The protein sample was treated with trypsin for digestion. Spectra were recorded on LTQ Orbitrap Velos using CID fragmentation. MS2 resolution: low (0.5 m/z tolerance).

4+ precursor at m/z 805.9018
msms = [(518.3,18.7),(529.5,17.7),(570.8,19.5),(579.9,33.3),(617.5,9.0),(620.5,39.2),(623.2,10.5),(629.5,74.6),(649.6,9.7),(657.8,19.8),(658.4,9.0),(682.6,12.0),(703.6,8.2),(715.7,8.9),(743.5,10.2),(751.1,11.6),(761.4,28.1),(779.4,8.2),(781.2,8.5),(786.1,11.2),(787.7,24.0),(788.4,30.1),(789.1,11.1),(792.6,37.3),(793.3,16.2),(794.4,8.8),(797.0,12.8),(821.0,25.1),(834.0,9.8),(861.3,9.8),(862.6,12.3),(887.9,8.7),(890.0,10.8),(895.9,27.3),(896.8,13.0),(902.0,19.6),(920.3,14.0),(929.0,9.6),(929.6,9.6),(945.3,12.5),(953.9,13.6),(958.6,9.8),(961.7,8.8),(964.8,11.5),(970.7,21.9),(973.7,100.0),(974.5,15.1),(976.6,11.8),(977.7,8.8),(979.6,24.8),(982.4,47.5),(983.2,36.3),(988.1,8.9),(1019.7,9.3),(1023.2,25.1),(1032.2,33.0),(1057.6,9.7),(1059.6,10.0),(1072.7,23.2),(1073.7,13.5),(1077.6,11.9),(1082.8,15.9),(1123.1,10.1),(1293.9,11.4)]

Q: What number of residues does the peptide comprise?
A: Residue count: 31.

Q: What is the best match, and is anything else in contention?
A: VTRPNGGDLFTVGDAENITWTNTGSVGNSLK, 0.99

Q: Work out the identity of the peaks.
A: 629.5 = b12^2, 982.4 = y19^2, 579.9 = b11^2, 1032.2 = y20^2, 761.4 = y8, 979.6 = b19^2, 1072.7 = b20^2, 518.3 = y5, 529.5 = b10^2, 1082.8 = y21^2, 953.9 = y18^2, 862.6 = y9, 1077.6 = y11, 976.6 = y10, 751.1 = b15^2, 1123.1 = b21^2, 1057.6 = b10, 929.0 = b18^2, 617.5 = y6, 977.7 = y10 iso1, 779.4 = b8-18